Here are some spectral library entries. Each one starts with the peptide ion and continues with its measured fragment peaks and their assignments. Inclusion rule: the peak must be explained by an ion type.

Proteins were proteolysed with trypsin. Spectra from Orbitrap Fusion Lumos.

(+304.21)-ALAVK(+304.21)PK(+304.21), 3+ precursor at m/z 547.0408
305.214[511] (whole tag)
348.257[180] (a1)
376.252[710] (b1)
451.319[462] (y1)
461.340[88] (a2)
489.335[676] (b2)
490.841[327] (y3++)
532.377[466] (a3)
540.376[344] (y4++)
560.371[999] (b3)
603.415[130] (AVK(+304.21) internal)
631.443[113] (a4)
632.435[585] (y6++)
659.440[936] (b4)
980.678[223] (y3)
1079.745[155] (y4)
1091.742[187] (b5)
1150.782[108] (y5)
Confidence: 99%